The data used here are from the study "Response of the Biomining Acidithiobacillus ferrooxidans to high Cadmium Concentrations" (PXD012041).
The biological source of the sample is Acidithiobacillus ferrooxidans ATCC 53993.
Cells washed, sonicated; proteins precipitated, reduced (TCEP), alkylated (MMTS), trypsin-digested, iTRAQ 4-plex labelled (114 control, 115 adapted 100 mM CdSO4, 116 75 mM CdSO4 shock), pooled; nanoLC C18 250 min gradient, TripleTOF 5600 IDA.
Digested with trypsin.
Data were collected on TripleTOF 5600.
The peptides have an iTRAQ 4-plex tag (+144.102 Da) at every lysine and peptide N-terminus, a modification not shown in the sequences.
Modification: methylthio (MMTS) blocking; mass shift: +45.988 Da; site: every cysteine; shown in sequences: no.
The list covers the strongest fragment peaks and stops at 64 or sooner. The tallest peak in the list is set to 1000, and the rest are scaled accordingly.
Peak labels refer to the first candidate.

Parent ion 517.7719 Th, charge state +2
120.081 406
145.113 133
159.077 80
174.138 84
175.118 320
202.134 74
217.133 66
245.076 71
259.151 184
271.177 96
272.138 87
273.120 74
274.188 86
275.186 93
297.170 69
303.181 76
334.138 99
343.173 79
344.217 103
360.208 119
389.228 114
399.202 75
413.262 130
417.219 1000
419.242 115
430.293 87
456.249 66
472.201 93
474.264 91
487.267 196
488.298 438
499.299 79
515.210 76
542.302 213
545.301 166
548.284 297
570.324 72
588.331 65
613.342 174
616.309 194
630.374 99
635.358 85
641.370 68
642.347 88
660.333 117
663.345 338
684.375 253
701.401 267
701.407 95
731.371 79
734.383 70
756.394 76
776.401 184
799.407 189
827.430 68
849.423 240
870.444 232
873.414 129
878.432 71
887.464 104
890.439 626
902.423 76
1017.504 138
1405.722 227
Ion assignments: 175.118 (y1) | 259.151 (b1) | 271.177 (y2-NH3) | 419.242 (y3) | 487.267 (b3) | 548.284 (y4) | 616.309 (b4) | 776.401 (y6)
First choice: NIDEMIR
Assignment confidence: 65%
Runners-up: NIDEMLR (30%)
The sequence fits with Ile and with Leu.